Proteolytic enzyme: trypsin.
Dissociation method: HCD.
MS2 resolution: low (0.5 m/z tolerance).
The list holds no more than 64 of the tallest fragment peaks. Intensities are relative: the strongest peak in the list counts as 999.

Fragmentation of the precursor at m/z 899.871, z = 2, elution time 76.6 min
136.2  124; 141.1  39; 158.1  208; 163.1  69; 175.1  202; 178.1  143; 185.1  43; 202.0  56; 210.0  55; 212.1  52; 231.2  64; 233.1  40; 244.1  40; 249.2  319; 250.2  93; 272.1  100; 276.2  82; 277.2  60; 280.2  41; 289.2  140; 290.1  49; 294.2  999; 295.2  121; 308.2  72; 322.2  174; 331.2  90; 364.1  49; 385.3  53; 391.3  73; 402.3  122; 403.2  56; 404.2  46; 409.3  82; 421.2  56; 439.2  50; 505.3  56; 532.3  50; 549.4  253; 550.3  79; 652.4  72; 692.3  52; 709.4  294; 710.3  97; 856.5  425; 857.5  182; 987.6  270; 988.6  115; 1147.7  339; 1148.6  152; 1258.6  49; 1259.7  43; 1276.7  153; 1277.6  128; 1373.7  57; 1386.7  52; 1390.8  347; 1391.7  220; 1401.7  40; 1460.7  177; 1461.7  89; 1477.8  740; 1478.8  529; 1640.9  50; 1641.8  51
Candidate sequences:
1. (cam)-TYSNEC(cam)MFC(cam)FLNR	more likely than not
Annotation:
294.2  a2
1477.8  y11
1478.8  y11 M+1
856.5  y6
1390.8  y10
1147.7  y8
709.4  y5
987.6  y7
549.4  y4
1391.7  y10 M+1
158.1  y1-NH3
175.1  y1
857.5  y6 M+1
1460.7  y11-NH3
322.2  b2
1276.7  y9
1148.6  y8 M+1
289.2  y2
1277.6  y9 M+1
136.2  Imm-Y
402.3  y3
988.6  y7 M+1
272.1  y2-NH3
710.3  y5 M+1
1461.7  y11-NH3 M+1
409.3  b3
550.3  y4 M+1
391.3  b3-H2O
652.4  b5
1373.7  y10-NH3
505.3  b4-H2O
385.3  y3-NH3
692.3  y5-NH3
1641.8  y12 M+1
532.3  y4-NH3
1640.9  y12
1258.6  y9-H2O